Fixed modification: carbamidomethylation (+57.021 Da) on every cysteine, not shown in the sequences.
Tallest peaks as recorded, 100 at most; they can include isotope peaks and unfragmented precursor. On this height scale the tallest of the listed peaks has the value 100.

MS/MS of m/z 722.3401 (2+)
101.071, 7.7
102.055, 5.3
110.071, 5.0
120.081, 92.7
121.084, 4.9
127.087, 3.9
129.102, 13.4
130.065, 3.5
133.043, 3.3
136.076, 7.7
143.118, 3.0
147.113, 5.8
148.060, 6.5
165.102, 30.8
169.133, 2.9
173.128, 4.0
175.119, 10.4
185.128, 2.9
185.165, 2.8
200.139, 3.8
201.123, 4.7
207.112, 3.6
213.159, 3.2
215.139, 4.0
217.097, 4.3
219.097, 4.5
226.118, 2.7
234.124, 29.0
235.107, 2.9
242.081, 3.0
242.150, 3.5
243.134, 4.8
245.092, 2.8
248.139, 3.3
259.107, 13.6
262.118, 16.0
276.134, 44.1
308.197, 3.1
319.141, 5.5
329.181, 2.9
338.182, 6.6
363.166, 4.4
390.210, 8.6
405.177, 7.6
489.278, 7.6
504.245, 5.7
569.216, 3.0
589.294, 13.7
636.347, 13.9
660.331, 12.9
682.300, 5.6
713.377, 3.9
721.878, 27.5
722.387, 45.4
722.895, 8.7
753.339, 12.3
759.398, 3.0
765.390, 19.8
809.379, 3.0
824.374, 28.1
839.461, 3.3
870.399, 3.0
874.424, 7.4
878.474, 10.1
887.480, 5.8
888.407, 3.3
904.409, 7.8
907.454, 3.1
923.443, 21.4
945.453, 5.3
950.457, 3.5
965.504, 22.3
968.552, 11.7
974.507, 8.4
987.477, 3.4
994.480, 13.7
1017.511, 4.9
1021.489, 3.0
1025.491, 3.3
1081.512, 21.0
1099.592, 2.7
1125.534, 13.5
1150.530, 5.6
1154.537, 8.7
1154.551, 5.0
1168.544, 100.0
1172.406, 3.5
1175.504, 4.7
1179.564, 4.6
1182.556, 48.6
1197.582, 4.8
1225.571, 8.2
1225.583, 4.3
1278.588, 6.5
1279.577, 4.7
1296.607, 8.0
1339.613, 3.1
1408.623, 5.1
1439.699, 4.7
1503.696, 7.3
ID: NFGCSLEFVTNR - secure
Modified residues: only the fixed ones; Theoretical neutral mass: 1442.6612 Da; Mass error: +3.0 ppm; Matched intensity: 30%; Bond coverage: 9 of 11
Annotated peaks:
- 175.12: y1
- 390.21: y3
- 489.28: y4
- 636.35: y5
- 765.39: y6
- 878.47: y7
- 965.50: y8
- 1125.53: y9
- 1182.56: y10
- 262.12: b2
- 319.14: b3
- 245.09: b2-NH3
- 234.12: a2
- 102.06: immonium E
- 120.08: immonium F
- 133.04: immonium C(cam)
- 121.08: immonium F M+1

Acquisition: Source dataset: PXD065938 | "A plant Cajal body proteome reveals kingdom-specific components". The sample was obtained from Nicotiana benthamiana. The study isolates plant Cajal bodies from Nicotiana benthamiana leaves by fluorescence-activated nuclei and particle sorting of coilin-GFP-labelled particles and profiles them by label-free proteomics against nuclear input and negative-control samples. TurboID proximity labelling with Cajal body proteins as baits, against free TurboID, complements the isolated proteome. The deposited runs are search-engine peak list partitions, each pooling spectra from all samples of one experiment. Sample details: material: leaf nuclear fractions and isolated Cajal bodies; extract: fluorescence-activated sorted nuclei and particles, crosslink reversed; method: label-free, Orbitrap Exploris 480, top20 HCD; pooled peak list. Digestion protease: trypsin. Peaks come from MaxQuant's processed lists, in which most multiply charged fragments are given as 1+.